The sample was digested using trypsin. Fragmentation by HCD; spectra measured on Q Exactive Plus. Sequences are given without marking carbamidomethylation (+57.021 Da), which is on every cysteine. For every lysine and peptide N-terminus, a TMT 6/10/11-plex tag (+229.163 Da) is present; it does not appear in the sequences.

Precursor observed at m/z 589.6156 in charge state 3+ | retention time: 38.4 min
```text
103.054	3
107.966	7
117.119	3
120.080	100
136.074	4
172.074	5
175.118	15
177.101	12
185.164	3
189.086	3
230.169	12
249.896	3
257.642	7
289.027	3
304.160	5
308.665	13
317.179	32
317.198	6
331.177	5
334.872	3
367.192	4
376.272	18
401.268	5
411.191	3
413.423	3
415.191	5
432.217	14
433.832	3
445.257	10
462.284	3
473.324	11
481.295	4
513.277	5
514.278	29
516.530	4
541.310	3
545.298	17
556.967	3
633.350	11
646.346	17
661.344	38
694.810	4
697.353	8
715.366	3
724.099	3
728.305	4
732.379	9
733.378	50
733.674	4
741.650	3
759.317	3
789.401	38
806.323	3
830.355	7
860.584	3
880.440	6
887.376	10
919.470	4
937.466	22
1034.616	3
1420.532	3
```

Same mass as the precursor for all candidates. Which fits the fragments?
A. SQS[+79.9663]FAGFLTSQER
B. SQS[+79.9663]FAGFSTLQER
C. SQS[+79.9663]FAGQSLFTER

It's B: SQS[+79.9663]FAGFSTLQER. Matched b and y fragment ions: 12 for A, 14 for B and 9 for C.

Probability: 99%
Ion assignments:
* 120.080 = imm(F)
* 175.118 = y1+
* 189.086 = int(ST)
* 230.169 = tag ion
* 304.160 = y2+
* 317.198 = b1+
* 367.192 = y6++
* 415.191 = y3-NH3+
* 432.217 = y3+
* 445.257 = b2+
* 514.278 = b3-H3PO4+
* 545.298 = y4+
* 646.346 = y5+
* 661.344 = b4-H3PO4+
* 715.366 = y6-H2O+
* 732.379 = b5-H3PO4+
* 733.378 = y6+
* 759.317 = b4+
* 789.401 = b6-H3PO4+
* 830.355 = b5+
* 880.440 = y7+
* 887.376 = b6+
* 937.466 = y8+